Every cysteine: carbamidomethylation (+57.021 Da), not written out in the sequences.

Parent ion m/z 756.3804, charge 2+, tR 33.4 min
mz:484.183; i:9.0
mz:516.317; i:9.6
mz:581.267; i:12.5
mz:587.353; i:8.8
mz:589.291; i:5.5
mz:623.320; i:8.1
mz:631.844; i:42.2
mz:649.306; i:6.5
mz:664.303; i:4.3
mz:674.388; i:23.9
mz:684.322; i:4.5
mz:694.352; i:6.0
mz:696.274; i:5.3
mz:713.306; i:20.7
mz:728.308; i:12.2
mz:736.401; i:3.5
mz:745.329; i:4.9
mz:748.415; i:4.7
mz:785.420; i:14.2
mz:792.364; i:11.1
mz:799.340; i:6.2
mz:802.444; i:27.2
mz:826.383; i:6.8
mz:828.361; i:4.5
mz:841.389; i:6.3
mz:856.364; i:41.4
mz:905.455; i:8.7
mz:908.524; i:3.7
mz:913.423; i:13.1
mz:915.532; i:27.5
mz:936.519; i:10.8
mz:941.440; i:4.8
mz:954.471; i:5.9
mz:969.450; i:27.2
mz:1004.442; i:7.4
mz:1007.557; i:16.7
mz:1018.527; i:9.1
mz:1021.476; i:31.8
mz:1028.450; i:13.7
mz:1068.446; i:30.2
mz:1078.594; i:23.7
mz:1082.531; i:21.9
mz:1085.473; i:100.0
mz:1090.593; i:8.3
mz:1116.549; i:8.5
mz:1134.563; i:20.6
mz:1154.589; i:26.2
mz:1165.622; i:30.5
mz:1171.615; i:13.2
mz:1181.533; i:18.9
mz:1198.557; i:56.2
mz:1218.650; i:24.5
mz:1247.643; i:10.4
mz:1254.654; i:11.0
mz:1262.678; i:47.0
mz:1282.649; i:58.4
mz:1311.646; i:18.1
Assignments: 713.306 is y6 | 826.383 is y7 | 913.423 is y8 | 1028.450 is y9 | 1085.473 is y10 | 1198.557 is y11 | 1311.646 is y12 | 936.519 is b9 | 1007.557 is b10 | 1154.589 is b11 | 1282.649 is b12 | 649.306 is y6-CH4SO | 696.274 is y6-NH3 | 1021.476 is y10-CH4SO | 1068.446 is y10-NH3 | 1134.563 is y11-CH4SO | 1181.533 is y11-NH3 | 1247.643 is y12-CH4SO | 1090.593 is b11-CH4SO | 1218.650 is b12-CH4SO | 908.524 is a9 | 1254.654 is a12
Match: VTLLGDSIHAM[Oxidation]QPN
Confidence: 99%
PTMs: oxidation on M11
Elemental formula: C64H106N18O22S
Mass error: +0.8 ppm
Backbone bonds with an ion: 11 of 13
Precursor neutral mass: 1510.746 Da

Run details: Sampled organism(s): Arabidopsis thaliana. Sample details: strain: Col-0; time: 2.5 weeks growth; medium: soil, 16 hour photoperiod. Peptides were produced with trypsin as the protease. Instrument | Q Exactive.